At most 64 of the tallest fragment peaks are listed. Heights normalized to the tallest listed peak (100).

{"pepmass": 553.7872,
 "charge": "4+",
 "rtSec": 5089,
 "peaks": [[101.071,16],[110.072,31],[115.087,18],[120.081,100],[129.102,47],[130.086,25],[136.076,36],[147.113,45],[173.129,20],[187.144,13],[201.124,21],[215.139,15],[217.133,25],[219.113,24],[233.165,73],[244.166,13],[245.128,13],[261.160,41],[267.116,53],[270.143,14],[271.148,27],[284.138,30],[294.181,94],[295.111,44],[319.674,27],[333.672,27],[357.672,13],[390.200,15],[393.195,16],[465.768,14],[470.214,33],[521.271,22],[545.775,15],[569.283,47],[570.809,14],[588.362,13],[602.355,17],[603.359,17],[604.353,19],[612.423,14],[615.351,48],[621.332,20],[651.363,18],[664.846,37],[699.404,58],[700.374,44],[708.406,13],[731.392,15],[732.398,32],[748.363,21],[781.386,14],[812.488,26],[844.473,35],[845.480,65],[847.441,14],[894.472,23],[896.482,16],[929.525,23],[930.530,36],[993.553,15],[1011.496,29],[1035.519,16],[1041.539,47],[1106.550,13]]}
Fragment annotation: 147.11 = y1, 294.18 = y2, 781.39 = y6, 894.47 = y7, 1041.54 = y8, 521.27 = y8++, 570.81 = y9++, 621.33 = y10++, 664.85 = y11++, 470.21 = b4, 569.28 = b5, 333.67 = b6++, 129.10 = y1-H2O, 130.09 = y1-NH3, 101.07 = imm(Q), 110.07 = imm(H), 120.08 = imm(F)
Best candidate: GFHQVPFASTVFIERSDFK
Confidence: 0.99
Elemental formula: C104H150N26O28
Monoisotopic mass: 2211.1113 Da
Precursor mass error: +3.8 ppm
Matched intensity: 35%
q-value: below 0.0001
Taxon: Mus musculus
Apparently also in the isolation window: LFLEIVNEK (2+), giving 261.16 = b2, 390.20 = y3, 602.36 = y5, 731.39 = y6, 844.47 = y7

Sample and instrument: Source organism: Mus musculus. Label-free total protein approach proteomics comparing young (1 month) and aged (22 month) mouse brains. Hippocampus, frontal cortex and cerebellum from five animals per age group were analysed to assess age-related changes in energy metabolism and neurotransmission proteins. Conditions of this sample: strain: C57BL/10J; extract: SDS lysate, MED FASP LysC and trypsin digest. Proteolysis: trypsin. Tandem mass spectra were obtained on Q Exactive HF by means of HCD fragmentation.